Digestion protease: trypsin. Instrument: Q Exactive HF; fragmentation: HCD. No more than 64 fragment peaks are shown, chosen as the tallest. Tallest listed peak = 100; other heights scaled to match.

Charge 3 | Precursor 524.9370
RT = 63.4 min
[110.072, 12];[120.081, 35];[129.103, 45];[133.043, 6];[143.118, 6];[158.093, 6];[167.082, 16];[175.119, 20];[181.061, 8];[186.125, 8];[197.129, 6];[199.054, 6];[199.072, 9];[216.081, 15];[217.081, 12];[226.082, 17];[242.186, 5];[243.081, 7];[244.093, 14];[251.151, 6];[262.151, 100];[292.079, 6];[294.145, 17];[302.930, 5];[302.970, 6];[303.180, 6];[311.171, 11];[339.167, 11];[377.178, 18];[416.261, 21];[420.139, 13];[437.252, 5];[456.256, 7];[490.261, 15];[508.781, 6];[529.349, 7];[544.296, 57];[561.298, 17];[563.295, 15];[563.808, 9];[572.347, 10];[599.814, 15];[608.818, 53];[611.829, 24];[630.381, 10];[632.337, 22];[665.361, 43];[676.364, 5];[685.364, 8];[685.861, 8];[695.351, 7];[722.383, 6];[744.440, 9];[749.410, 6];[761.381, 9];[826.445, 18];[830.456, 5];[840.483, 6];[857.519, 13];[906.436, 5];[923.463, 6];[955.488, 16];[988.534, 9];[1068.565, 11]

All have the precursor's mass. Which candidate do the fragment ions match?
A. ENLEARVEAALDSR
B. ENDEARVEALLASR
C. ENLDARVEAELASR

A, that is, ENLEARVEAALDSR. Per candidate, the matched b and y ions number 13 for A, 6 for B and 6 for C.

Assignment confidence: 0.99
Peak labels:
158.093 → y1-NH3
175.119 → y1
226.082 → b2-H2O
244.093 → b2
262.151 → y2
339.167 → b3-H2O
377.178 → y3
456.256 → int. EARV
490.261 → y4
508.781 → y9^2
544.296 → y10^2
561.298 → y5
599.814 → y11-H2O^2
608.818 → y11^2
632.337 → y6
665.361 → y12^2
695.351 → b6-H2O
722.383 → y13^2
761.381 → y7
923.463 → b8-H2O